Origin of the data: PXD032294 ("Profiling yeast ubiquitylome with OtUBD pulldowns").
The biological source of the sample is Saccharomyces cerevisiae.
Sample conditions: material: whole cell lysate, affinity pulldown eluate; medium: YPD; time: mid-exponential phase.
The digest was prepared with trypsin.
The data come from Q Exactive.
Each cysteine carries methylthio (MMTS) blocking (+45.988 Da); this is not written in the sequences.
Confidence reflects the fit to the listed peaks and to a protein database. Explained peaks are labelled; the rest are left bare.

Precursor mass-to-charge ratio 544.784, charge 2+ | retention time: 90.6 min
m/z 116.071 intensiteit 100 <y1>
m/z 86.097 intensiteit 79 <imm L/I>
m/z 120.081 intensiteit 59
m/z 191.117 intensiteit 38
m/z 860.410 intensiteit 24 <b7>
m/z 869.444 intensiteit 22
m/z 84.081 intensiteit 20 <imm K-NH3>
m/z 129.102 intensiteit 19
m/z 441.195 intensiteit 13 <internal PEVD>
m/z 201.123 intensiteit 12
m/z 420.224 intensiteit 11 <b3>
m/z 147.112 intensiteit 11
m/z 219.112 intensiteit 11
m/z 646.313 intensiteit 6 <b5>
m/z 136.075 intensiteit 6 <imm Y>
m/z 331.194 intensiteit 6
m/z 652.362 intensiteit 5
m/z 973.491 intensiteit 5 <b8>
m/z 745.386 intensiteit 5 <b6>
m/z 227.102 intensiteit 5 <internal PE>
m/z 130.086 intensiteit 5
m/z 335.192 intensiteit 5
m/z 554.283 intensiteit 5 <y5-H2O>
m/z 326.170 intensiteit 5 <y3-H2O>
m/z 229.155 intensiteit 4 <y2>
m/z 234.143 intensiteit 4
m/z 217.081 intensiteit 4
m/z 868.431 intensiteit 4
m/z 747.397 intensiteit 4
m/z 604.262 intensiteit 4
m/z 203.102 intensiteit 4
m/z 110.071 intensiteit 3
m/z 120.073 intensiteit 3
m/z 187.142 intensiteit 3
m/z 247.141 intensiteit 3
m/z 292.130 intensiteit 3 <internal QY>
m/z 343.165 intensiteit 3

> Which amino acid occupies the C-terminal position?
Proline [P].

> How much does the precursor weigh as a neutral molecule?
From (m/z − 1.00728) × 2 we get 1087.553 Da.

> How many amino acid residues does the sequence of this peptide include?
9 residues long.

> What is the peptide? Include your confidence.
KQYPEVDLP
Confidence: confident